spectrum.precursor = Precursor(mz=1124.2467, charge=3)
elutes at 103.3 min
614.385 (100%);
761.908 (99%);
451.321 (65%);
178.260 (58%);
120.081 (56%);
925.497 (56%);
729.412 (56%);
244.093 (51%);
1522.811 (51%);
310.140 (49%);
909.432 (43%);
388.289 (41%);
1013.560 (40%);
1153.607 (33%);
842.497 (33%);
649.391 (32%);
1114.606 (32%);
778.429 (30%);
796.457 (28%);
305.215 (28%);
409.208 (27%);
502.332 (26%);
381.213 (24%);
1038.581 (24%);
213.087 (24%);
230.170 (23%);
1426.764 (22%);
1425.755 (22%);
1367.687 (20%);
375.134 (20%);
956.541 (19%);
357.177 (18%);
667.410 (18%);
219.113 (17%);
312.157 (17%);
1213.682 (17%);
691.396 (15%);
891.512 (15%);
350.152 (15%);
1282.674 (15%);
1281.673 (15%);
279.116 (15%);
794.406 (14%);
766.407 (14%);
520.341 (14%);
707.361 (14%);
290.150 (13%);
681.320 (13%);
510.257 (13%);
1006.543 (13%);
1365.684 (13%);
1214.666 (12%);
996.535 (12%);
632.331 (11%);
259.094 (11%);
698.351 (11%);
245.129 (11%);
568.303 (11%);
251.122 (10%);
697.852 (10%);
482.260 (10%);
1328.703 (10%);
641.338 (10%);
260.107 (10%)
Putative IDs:
1. FSK[+304.2071]EEIDQMFAAFPPDVTGNLDYK[+304.2071] (prob. 0.99)
Mods: a TMTpro tag on K3 and a TMTpro tag on K24
Molecular formula: C142[13C]14H234N30[15N]4O46S
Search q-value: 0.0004
Protein: Myosin regulatory light chain 2, ventricular/cardiac muscle isoform (Myl2, P51667)
Position in protein: 130-153
Protein's organism: Mus musculus
Observed mass: 3369.718 Da
Order taken from the database: F1-K3, M9-F13
Assigned peaks:
ion	m/z
immonium F	120.08
internal PD	213.09
internal FA	219.11
internal DQ	244.09
internal FP	245.13
internal MF-CO	251.12
internal EE	259.09
internal QM	260.11
internal MF	279.12
internal FAA	290.15
whole tag	305.22
internal PPD	310.14
internal PDV	312.16
internal MFA	350.15
internal IDQ	357.18
internal DQM	375.13
internal PPDV	409.21
y1	451.32
internal SK[+304.2071]-H2O	502.33
internal PPDVT	510.26
internal SK[+304.2071]	520.34
b7-H2O^2+	568.30
y2	614.39
b8-H2O^2+	632.33
b8^2+	641.34
b3	667.41
internal K[+304.2071]EE	691.40
b9-H2O^2+	697.85
b9-NH3^2+	698.35
y3	729.41
y11^2+	761.91
internal SK[+304.2071]EE	778.43
b4	796.46
y4	842.50
b5	925.50
y5	956.54
y6-NH3	996.54
y6	1013.56
b6	1038.58
y7	1114.61
b7	1153.61
y8	1213.68
b8	1281.67
b8 isotope	1282.67
y9	1328.70
y10	1425.76
y10 isotope	1426.76
y11	1522.81

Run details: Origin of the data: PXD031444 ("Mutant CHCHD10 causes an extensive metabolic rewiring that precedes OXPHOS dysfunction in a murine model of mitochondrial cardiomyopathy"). Organism of origin: Mus musculus. Digestion: trypsin. For these measurements the instrument was Orbitrap Fusion Lumos and fragmentation was done by HCD.